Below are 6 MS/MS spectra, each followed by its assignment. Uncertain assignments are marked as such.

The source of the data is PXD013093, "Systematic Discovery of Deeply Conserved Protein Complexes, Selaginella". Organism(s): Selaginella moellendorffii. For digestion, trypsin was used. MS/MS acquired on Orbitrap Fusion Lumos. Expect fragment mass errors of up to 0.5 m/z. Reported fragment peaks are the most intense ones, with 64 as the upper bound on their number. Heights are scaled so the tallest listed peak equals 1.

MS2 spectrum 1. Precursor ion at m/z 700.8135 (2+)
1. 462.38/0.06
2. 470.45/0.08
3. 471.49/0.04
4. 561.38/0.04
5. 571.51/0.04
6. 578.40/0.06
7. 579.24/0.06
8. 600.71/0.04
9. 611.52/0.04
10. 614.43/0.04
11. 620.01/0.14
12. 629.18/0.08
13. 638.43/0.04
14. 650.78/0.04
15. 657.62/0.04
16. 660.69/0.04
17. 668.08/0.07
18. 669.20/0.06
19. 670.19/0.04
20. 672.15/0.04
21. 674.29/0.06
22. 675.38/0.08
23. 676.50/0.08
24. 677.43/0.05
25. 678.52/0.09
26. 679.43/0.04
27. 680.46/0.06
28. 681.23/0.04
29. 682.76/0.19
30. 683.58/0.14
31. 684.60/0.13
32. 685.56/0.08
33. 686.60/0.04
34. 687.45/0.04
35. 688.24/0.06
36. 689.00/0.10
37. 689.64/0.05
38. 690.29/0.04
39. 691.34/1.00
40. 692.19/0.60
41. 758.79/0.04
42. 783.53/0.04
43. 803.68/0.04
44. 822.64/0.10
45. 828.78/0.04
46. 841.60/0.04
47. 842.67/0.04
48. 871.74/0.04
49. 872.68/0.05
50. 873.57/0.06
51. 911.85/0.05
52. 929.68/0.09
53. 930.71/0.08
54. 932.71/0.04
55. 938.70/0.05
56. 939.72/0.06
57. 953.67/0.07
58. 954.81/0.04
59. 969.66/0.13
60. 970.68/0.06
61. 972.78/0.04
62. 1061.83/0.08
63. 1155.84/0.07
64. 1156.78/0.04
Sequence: SGTWFM[Oxidation]NVGEEK (likely, 75%)
Identified fragments:
1. 462.38/0.06 <y4>
2. 470.45/0.08 <?>
3. 471.49/0.04 <?>
4. 561.38/0.04 <?>
5. 571.51/0.04 <?>
6. 578.40/0.06 <?>
7. 579.24/0.06 <?>
8. 600.71/0.04 <?>
9. 611.52/0.04 <?>
10. 614.43/0.04 <?>
11. 620.01/0.14 <y10-H2O(2+)>
12. 629.18/0.08 <?>
13. 638.43/0.04 <?>
14. 650.78/0.04 <?>
15. 657.62/0.04 <?>
16. 660.69/0.04 <?>
17. 668.08/0.07 <?>
18. 669.20/0.06 <?>
19. 670.19/0.04 <?>
20. 672.15/0.04 <?>
21. 674.29/0.06 <?>
22. 675.38/0.08 <?>
23. 676.50/0.08 <?>
24. 677.43/0.05 <?>
25. 678.52/0.09 <?>
26. 679.43/0.04 <?>
27. 680.46/0.06 <?>
28. 681.23/0.04 <?>
29. 682.76/0.19 <?>
30. 683.58/0.14 <?>
31. 684.60/0.13 <?>
32. 685.56/0.08 <?>
33. 686.60/0.04 <?>
34. 687.45/0.04 <?>
35. 688.24/0.06 <?>
36. 689.00/0.10 <?>
37. 689.64/0.05 <?>
38. 690.29/0.04 <?>
39. 691.34/1.00 <precursor-H2O(2+)>
40. 692.19/0.60 <?>
41. 758.79/0.04 <?>
42. 783.53/0.04 <?>
43. 803.68/0.04 <?>
44. 822.64/0.10 <y7>
45. 828.78/0.04 <?>
46. 841.60/0.04 <?>
47. 842.67/0.04 <?>
48. 871.74/0.04 <?>
49. 872.68/0.05 <?>
50. 873.57/0.06 <?>
51. 911.85/0.05 <?>
52. 929.68/0.09 <?>
53. 930.71/0.08 <?>
54. 932.71/0.04 <?>
55. 938.70/0.05 <?>
56. 939.72/0.06 <b8>
57. 953.67/0.07 <?>
58. 954.81/0.04 <?>
59. 969.66/0.13 <y8>
60. 970.68/0.06 <y8 iso1>
61. 972.78/0.04 <?>
62. 1061.83/0.08 <?>
63. 1155.84/0.07 <y9>
64. 1156.78/0.04 <y9 iso1>

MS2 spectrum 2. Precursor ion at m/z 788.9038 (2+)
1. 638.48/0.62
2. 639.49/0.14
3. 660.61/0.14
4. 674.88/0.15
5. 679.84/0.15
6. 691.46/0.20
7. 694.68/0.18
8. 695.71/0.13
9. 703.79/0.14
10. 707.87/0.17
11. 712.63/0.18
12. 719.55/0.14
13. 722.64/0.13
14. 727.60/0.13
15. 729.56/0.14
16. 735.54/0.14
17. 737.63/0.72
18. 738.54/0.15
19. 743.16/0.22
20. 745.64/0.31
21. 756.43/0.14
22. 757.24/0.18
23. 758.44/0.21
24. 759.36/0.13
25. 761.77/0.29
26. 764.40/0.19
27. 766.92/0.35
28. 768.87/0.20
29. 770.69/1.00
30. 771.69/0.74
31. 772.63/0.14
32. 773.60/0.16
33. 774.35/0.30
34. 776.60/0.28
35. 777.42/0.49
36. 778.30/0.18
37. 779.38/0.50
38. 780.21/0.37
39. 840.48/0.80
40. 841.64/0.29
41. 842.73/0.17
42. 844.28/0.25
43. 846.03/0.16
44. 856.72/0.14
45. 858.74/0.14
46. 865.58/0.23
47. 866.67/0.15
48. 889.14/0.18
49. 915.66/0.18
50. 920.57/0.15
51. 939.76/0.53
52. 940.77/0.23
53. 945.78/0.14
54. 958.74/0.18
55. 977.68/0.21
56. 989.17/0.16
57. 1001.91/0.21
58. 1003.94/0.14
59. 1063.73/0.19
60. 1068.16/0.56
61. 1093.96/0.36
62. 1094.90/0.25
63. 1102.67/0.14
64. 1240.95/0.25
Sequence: unidentified

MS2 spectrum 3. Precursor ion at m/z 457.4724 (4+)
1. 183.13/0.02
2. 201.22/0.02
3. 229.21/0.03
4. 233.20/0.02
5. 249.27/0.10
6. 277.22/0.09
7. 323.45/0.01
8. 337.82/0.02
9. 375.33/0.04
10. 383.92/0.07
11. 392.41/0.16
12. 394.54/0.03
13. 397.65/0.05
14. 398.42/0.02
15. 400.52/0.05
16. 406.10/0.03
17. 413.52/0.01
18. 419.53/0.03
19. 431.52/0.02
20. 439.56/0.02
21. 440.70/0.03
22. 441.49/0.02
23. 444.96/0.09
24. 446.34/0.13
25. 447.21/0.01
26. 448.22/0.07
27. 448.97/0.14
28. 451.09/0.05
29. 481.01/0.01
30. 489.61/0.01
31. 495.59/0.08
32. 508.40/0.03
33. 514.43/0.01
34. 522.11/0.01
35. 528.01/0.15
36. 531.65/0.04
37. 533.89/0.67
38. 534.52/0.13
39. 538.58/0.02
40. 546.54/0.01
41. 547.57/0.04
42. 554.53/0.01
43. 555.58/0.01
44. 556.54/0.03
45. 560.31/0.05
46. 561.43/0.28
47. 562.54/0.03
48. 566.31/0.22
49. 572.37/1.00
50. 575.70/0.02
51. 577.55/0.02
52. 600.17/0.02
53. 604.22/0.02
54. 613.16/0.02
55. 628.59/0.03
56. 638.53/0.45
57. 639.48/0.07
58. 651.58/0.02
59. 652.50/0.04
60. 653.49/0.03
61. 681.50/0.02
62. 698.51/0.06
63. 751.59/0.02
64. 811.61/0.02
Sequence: LDDDLGHTVTDHGIYR (very likely, 85%)
Intensity explained: 41%
Cleavages seen: 4 of 15
Identified fragments:
1. 183.13/0.02 <?>
2. 201.22/0.02 <?>
3. 229.21/0.03 <b2>
4. 233.20/0.02 <?>
5. 249.27/0.10 <?>
6. 277.22/0.09 <?>
7. 323.45/0.01 <?>
8. 337.82/0.02 <?>
9. 375.33/0.04 <?>
10. 383.92/0.07 <?>
11. 392.41/0.16 <?>
12. 394.54/0.03 <?>
13. 397.65/0.05 <?>
14. 398.42/0.02 <?>
15. 400.52/0.05 <?>
16. 406.10/0.03 <?>
17. 413.52/0.01 <?>
18. 419.53/0.03 <?>
19. 431.52/0.02 <?>
20. 439.56/0.02 <?>
21. 440.70/0.03 <?>
22. 441.49/0.02 <?>
23. 444.96/0.09 <?>
24. 446.34/0.13 <?>
25. 447.21/0.01 <?>
26. 448.22/0.07 <?>
27. 448.97/0.14 <?>
28. 451.09/0.05 <?>
29. 481.01/0.01 <?>
30. 489.61/0.01 <?>
31. 495.59/0.08 <?>
32. 508.40/0.03 <y4>
33. 514.43/0.01 <?>
34. 522.11/0.01 <?>
35. 528.01/0.15 <?>
36. 531.65/0.04 <?>
37. 533.89/0.67 <y14(3+)>
38. 534.52/0.13 <b10(2+)>
39. 538.58/0.02 <?>
40. 546.54/0.01 <?>
41. 547.57/0.04 <?>
42. 554.53/0.01 <?>
43. 555.58/0.01 <?>
44. 556.54/0.03 <?>
45. 560.31/0.05 <?>
46. 561.43/0.28 <?>
47. 562.54/0.03 <?>
48. 566.31/0.22 <y15-H2O(3+) or y15-NH3(3+)>
49. 572.37/1.00 <b5>
50. 575.70/0.02 <?>
51. 577.55/0.02 <?>
52. 600.17/0.02 <?>
53. 604.22/0.02 <?>
54. 613.16/0.02 <?>
55. 628.59/0.03 <?>
56. 638.53/0.45 <?>
57. 639.48/0.07 <?>
58. 651.58/0.02 <?>
59. 652.50/0.04 <?>
60. 653.49/0.03 <?>
61. 681.50/0.02 <?>
62. 698.51/0.06 <?>
63. 751.59/0.02 <?>
64. 811.61/0.02 <?>

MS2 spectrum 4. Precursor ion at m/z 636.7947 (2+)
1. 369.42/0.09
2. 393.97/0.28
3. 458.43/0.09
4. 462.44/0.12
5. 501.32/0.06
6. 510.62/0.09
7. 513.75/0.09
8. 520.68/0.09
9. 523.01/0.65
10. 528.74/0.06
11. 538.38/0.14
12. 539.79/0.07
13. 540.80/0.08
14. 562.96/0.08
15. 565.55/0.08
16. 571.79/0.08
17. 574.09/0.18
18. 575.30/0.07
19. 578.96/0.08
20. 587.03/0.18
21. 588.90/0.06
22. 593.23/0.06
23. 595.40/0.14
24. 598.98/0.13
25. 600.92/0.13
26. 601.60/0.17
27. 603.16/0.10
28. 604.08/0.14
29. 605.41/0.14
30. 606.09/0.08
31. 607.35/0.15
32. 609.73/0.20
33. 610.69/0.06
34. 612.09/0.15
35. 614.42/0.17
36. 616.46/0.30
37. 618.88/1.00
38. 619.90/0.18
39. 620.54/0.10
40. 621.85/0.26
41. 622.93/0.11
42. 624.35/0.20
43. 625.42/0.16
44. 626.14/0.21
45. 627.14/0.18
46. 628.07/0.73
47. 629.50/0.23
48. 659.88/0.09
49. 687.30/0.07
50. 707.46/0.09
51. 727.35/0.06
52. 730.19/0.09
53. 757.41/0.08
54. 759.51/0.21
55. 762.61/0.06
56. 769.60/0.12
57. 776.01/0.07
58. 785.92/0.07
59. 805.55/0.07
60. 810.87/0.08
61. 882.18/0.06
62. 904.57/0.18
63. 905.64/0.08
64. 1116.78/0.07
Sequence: [Acetyl]-ADEESSSRPPR (toss-up, 60%)
Identified fragments:
1. 369.42/0.09 <?>
2. 393.97/0.28 <?>
3. 458.43/0.09 <y8(2+)>
4. 462.44/0.12 <?>
5. 501.32/0.06 <?>
6. 510.62/0.09 <?>
7. 513.75/0.09 <?>
8. 520.68/0.09 <?>
9. 523.01/0.65 <y9(2+)>
10. 528.74/0.06 <?>
11. 538.38/0.14 <?>
12. 539.79/0.07 <?>
13. 540.80/0.08 <?>
14. 562.96/0.08 <?>
15. 565.55/0.08 <?>
16. 571.79/0.08 <?>
17. 574.09/0.18 <b5>
18. 575.30/0.07 <?>
19. 578.96/0.08 <?>
20. 587.03/0.18 <?>
21. 588.90/0.06 <?>
22. 593.23/0.06 <?>
23. 595.40/0.14 <?>
24. 598.98/0.13 <?>
25. 600.92/0.13 <?>
26. 601.60/0.17 <?>
27. 603.16/0.10 <?>
28. 604.08/0.14 <?>
29. 605.41/0.14 <?>
30. 606.09/0.08 <?>
31. 607.35/0.15 <?>
32. 609.73/0.20 <?>
33. 610.69/0.06 <?>
34. 612.09/0.15 <y5>
35. 614.42/0.17 <?>
36. 616.46/0.30 <?>
37. 618.88/1.00 <?>
38. 619.90/0.18 <?>
39. 620.54/0.10 <?>
40. 621.85/0.26 <?>
41. 622.93/0.11 <?>
42. 624.35/0.20 <?>
43. 625.42/0.16 <?>
44. 626.14/0.21 <?>
45. 627.14/0.18 <?>
46. 628.07/0.73 <precursor-H2O(2+)>
47. 629.50/0.23 <?>
48. 659.88/0.09 <?>
49. 687.30/0.07 <?>
50. 707.46/0.09 <?>
51. 727.35/0.06 <?>
52. 730.19/0.09 <b7-H2O>
53. 757.41/0.08 <?>
54. 759.51/0.21 <?>
55. 762.61/0.06 <?>
56. 769.60/0.12 <?>
57. 776.01/0.07 <?>
58. 785.92/0.07 <?>
59. 805.55/0.07 <?>
60. 810.87/0.08 <?>
61. 882.18/0.06 <?>
62. 904.57/0.18 <?>
63. 905.64/0.08 <?>
64. 1116.78/0.07 <?>

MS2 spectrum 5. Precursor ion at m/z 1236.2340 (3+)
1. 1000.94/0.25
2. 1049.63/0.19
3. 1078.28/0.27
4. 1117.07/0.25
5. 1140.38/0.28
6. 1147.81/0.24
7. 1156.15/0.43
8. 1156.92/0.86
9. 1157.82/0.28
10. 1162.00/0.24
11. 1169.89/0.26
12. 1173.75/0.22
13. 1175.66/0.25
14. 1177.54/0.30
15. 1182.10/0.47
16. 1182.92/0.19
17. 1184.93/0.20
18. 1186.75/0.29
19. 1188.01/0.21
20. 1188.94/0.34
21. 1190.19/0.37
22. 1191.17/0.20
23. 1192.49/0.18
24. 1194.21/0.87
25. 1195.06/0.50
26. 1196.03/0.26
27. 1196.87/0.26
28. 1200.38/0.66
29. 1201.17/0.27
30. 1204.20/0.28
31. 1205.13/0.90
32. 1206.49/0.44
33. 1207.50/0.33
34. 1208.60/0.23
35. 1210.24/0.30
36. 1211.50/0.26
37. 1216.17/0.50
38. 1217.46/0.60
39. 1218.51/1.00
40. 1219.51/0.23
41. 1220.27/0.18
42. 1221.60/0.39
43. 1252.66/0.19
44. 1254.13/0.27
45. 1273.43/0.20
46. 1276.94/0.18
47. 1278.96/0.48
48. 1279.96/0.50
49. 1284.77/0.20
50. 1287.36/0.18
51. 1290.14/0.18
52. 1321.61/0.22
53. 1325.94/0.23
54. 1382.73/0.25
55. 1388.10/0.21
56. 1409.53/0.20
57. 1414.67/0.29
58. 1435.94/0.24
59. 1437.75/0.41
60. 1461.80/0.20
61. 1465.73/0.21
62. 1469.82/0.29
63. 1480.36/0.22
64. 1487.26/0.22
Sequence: no confident match

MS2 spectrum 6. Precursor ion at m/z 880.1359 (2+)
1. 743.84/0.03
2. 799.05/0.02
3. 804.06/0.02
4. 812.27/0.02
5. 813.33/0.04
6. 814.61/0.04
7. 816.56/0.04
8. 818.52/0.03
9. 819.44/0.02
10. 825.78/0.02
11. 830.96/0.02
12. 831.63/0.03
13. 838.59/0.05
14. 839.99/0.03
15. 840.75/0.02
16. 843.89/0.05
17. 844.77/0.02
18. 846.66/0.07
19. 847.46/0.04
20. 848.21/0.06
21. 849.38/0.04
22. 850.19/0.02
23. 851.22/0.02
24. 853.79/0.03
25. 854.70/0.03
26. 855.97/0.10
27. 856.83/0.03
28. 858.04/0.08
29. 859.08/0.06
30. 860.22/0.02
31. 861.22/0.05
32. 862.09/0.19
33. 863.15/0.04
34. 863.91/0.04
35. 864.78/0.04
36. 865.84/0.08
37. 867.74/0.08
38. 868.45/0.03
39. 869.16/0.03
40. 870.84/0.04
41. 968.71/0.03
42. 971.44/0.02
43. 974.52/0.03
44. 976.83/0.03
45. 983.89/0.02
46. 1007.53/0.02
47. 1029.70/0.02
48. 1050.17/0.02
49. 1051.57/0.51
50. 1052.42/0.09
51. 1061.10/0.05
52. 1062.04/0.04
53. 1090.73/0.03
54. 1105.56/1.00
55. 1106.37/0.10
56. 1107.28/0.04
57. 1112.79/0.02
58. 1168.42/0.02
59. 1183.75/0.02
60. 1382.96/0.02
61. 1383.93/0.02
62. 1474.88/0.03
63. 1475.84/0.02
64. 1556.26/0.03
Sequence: no peptide assigned